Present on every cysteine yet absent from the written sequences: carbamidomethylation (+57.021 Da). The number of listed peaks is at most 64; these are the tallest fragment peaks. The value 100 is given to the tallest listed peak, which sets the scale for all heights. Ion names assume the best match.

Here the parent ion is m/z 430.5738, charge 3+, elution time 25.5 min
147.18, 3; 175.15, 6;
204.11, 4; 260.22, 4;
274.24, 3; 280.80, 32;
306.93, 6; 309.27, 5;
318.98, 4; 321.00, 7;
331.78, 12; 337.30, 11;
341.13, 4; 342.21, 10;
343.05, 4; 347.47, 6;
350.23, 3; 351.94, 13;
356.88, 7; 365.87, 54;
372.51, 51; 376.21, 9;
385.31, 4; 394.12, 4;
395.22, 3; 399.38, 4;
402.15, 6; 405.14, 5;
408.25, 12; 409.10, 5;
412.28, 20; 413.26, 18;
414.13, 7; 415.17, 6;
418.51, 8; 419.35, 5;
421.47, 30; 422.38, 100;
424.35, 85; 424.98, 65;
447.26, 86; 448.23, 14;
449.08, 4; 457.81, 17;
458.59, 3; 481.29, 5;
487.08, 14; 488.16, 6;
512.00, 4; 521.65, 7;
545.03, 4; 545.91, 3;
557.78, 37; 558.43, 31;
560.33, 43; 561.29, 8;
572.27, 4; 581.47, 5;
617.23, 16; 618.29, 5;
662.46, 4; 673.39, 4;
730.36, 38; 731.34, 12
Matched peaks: y1 +K at 147.18, y3 +QT at 376.21, y4 +A at 447.26, y5 +I at 560.33, y5^2 at 280.80, y6 +L at 673.39, y6^2 at 337.30, b5 at 617.23, b5^2 at 309.27, b6 +L at 730.36, b6^2 at 365.87, b7^2 +I at 422.38, b10^2 +AQT at 572.27, b3-18 at 341.13, b3-17 at 342.21, y4 iso1 at 448.23, y5 iso1 at 561.29, b5 iso1 at 618.29, b6 iso1 at 731.34
Putative peptide: TRTEELIAQTK, confident, 99%
Mods: none
Elemental formula: C54H96N16O20
Error: +0.7 ppm
Cleavages seen: 5 of 10
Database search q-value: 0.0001
Organism: Mus musculus
Order not shown by the fragments: T1-E5, Q9-T10

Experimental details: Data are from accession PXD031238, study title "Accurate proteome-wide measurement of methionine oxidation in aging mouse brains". Sample organism: Mus musculus. The sample: strain: C57BL/6; material: brain cortex. Proteins were subjected to digestion with trypsin. MS2 spectra: CID, acquired on Orbitrap Fusion Lumos. MS2 resolution: low (0.5 m/z tolerance).